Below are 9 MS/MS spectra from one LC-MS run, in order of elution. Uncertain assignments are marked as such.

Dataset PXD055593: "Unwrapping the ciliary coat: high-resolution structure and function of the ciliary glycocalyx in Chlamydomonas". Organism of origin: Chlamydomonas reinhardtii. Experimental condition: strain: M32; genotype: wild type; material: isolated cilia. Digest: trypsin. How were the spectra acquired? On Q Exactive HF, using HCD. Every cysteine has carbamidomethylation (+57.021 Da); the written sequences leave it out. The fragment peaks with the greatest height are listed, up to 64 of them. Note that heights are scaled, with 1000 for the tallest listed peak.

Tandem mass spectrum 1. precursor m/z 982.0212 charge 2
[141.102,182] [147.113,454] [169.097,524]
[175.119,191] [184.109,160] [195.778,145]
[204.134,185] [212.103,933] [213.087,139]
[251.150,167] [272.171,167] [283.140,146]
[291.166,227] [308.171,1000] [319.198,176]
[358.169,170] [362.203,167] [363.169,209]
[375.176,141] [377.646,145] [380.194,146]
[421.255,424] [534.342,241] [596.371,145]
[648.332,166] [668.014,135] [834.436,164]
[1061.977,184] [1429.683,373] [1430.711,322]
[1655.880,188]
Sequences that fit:
1. GLHLLPEDRDAEAAGVTAK, 0.90
Peak identities: 147.113 [y1+]; 308.171 [b3+]; 319.198 [y3+]; 421.255 [b4+]; 534.342 [b5+]; 1429.683 [y14+]; 1655.880 [y16+]

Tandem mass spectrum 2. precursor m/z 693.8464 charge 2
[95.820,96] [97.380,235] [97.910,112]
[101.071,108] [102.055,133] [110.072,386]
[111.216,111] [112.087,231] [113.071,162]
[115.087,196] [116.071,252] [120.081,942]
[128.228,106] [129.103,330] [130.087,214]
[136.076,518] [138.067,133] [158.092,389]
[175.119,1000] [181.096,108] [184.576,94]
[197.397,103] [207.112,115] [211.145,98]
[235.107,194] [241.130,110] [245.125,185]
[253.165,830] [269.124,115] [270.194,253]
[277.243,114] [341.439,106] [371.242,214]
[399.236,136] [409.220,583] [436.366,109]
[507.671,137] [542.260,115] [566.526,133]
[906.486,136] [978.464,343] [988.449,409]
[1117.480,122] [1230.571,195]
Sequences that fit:
1. IREPFGYDFSR, 0.90
Peak identities: 102.055 [immonium E]; 112.087 [immonium R-NH3]; 120.081 [immonium F]; 136.076 [immonium Y]; 158.092 [y1-NH3+]; 175.119 [y1+]; 207.112 [internal FS-CO]; 235.107 [internal FS]; 245.125 [y2-NH3+]; 253.165 [b2-NH3+]; 270.194 [b2+]; 371.242 [a3+]; 399.236 [b3+]; 409.220 [y3+]; 978.464 [b8+]; 988.449 [y8+]; 1117.480 [y9+]

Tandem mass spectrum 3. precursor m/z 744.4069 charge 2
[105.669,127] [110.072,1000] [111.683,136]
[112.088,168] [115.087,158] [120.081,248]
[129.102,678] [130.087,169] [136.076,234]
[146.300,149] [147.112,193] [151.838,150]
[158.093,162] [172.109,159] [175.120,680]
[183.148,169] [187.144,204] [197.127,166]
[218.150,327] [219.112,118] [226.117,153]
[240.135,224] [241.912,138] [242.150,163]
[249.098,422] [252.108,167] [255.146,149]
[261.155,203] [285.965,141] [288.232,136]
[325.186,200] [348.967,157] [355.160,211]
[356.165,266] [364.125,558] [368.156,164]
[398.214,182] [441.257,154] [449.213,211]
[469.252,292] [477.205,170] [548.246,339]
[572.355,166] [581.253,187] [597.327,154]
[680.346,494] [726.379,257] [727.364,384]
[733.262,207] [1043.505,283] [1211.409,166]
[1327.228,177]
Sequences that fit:
1. [Gln->pyro-Glu]-QHDIAAAPAAATVLR, 0.70
2. RRTSLFANTFFK, 0.05
Another sequence also explains some of the peaks.
Peak identities, taking the likeliest candidate: 110.072 [immonium H]; 112.088 [immonium R-NH3]; 158.093 [y1-NH3+]; 175.120 [y1+]; 240.135 [internal AAP]; 249.098 [b2+]; 364.125 [b3+]; 449.213 [a4+]; 477.205 [b4+]; 548.246 [b5+]

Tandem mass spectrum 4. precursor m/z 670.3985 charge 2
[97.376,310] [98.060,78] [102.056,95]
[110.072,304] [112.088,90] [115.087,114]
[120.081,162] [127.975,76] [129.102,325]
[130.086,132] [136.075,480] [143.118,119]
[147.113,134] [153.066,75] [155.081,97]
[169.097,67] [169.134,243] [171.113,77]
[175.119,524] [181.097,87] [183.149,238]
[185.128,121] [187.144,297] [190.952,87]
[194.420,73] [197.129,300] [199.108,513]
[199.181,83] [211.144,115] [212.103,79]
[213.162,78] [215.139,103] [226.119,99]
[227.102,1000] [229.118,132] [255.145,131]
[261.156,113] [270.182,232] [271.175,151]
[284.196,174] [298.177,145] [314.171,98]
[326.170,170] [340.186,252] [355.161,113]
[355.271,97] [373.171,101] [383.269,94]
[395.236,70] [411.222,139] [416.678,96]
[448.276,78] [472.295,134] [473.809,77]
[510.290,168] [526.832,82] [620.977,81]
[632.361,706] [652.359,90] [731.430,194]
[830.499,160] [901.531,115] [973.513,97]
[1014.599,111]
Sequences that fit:
1. VPELAVVPSTSLK, 0.99
Peak identities: 102.056 [immonium E]; 129.102 [y1-H2O+]; 130.086 [y1-NH3+]; 147.113 [y1+]; 169.134 [a2+]; 197.129 [b2+]; 270.182 [internal AVV]; 284.196 [internal LAV]; 298.177 [a3+]; 314.171 [internal ELA]; 326.170 [b3+]; 340.186 [internal PEL]; 373.171 [internal PSTS]; 411.222 [internal PELA]; 448.276 [y4+]; 510.290 [b5+]; 632.361 [y6+]; 731.430 [y7+]; 830.499 [y8+]; 901.531 [y9+]

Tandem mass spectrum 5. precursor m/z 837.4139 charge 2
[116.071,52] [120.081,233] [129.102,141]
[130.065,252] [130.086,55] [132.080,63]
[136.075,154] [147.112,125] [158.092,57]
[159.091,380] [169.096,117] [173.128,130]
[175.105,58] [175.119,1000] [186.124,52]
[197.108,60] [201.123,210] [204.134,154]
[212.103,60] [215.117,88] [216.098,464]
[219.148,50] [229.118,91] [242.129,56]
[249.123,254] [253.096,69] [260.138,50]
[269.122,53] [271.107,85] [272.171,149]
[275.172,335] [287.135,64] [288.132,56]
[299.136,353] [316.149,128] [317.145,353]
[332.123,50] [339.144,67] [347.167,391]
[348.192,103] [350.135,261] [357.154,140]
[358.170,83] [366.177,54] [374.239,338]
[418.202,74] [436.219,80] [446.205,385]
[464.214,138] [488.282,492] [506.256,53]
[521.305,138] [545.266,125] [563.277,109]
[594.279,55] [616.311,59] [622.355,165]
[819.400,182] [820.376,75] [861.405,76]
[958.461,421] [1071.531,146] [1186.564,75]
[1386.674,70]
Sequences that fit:
1. WTSIDIPASQLDGDR, 0.99
Peak identities: 158.092 [y1-NH3+]; 159.091 [immonium W]; 175.119 [y1+]; 260.138 [a2+]; 269.122 [internal ASQ-H2O]; 287.135 [internal ASQ]; 288.132 [b2+]; 316.149 [internal SID]; 347.167 [y3+]; 357.154 [b3-H2O+]; 861.405 [y8+]; 958.461 [y9+]; 1071.531 [y10+]; 1186.564 [y11+]; 1386.674 [y13+]

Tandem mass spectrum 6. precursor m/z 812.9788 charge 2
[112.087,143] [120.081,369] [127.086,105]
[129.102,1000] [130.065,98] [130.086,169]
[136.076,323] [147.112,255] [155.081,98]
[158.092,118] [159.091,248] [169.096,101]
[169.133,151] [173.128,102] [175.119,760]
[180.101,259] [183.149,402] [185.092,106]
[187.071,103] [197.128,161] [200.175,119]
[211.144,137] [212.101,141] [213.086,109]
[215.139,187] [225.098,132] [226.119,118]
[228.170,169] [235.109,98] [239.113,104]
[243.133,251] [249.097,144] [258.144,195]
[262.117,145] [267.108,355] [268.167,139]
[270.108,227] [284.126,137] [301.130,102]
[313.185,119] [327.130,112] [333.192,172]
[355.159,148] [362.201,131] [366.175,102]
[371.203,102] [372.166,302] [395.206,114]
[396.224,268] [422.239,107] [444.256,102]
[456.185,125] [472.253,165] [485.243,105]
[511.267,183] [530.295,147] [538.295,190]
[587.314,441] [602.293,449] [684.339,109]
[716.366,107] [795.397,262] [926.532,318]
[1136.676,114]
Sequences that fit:
1. KVFNPIPGLQAAIEK, 0.90
Peak identities: 120.081 [immonium F]; 129.102 [y1-H2O+]; 130.086 [y1-NH3+]; 147.112 [y1+]; 200.175 [a2+]; 211.144 [b2-NH3+]; 228.170 [b2+]; 258.144 [y2-H2O+]; 472.253 [b4-NH3+]; 926.532 [y9+]; 1136.676 [y11+]

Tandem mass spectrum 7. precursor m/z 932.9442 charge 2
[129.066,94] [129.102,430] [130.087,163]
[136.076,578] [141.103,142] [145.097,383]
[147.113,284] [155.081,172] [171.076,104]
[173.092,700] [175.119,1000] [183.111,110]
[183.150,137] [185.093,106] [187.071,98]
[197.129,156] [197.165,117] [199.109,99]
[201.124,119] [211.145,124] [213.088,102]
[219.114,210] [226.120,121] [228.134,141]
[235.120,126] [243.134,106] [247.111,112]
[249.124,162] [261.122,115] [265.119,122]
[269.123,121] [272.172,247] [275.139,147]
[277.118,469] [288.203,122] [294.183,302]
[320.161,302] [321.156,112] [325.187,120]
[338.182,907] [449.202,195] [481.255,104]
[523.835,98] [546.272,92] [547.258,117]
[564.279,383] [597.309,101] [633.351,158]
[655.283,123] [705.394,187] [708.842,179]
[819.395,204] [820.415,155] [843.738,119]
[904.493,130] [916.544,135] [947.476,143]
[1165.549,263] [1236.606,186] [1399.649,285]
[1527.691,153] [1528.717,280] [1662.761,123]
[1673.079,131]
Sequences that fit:
1. TAFEYASMLMRPEYR, 0.90
Peak identities: 136.076 [immonium Y]; 145.097 [a2+]; 155.081 [b2-H2O+]; 173.092 [b2+]; 175.119 [y1+]; 219.114 [internal AF]; 249.124 [internal FE-CO]; 277.118 [internal FE]; 320.161 [b3+]; 321.156 [y2-NH3+]; 338.182 [y2+]; 449.202 [b4+]; 546.272 [y4-H2O+]; 564.279 [y4+]; 708.842 [y11++]; 947.476 [y7-NH3+]; 1165.549 [y9-NH3+]; 1399.649 [y11-NH3+]; 1527.691 [b13+]

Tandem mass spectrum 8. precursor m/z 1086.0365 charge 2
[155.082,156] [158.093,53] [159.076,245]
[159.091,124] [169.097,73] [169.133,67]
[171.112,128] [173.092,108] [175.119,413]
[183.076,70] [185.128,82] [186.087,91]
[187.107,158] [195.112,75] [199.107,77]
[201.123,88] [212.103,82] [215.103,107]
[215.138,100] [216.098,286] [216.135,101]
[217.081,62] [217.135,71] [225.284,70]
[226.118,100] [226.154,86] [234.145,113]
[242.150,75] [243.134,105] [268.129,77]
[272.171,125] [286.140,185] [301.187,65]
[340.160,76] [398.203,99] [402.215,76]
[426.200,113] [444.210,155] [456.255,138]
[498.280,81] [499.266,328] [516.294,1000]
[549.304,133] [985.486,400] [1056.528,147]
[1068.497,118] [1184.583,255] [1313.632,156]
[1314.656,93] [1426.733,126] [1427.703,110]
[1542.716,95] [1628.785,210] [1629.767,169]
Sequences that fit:
1. SAGLDVSDIEGAAPGWEPPFR, 0.99
Peak identities: 155.082 [internal PG]; 158.093 [y1-NH3+]; 159.076 [b2+]; 159.091 [immonium W]; 169.097 [internal AP]; 171.112 [internal GL]; 175.119 [y1+]; 187.107 [internal VS]; 195.112 [internal PP]; 215.103 [internal DV]; 215.138 [internal IE-CO]; 216.098 [b3+]; 226.118 [internal APG]; 242.150 [internal AGL]; 243.134 [internal IE]; 286.140 [internal GLD]; 402.215 [y3-NH3+]; 426.200 [b5-H2O+]; 444.210 [b5+]; 498.280 [y4-H2O+]; 499.266 [y4-NH3+]; 516.294 [y4+]; 985.486 [y8+]; 1056.528 [y9+]; 1184.583 [y11+]; 1313.632 [y12+]; 1628.785 [y15+]

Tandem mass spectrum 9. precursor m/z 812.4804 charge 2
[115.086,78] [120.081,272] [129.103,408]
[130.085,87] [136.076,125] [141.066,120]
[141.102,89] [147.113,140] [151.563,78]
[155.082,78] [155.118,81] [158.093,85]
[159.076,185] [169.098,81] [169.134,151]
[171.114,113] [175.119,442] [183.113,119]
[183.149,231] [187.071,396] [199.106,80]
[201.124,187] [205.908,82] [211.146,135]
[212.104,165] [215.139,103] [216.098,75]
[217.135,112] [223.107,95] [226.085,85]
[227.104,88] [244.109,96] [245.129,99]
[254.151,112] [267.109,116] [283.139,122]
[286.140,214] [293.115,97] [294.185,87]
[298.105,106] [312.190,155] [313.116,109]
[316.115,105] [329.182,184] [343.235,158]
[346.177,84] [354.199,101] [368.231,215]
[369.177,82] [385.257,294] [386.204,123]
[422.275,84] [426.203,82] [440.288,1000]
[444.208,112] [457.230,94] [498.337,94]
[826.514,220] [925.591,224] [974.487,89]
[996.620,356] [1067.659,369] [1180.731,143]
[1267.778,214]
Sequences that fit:
1. LGDASLAAVNTLLPIR, 0.99
Peak identities: 158.093 [y1-NH3+]; 171.114 [b2+]; 175.119 [y1+]; 286.140 [b3+]; 329.182 [internal NTL]; 368.231 [y3-NH3+]; 385.257 [y3+]; 386.204 [internal AVNT]; 426.203 [b5-H2O+]; 444.208 [b5+]; 498.337 [y4+]; 826.514 [y7+]; 925.591 [y8+]; 996.620 [y9+]; 1067.659 [y10+]; 1180.731 [y11+]; 1267.778 [y12+]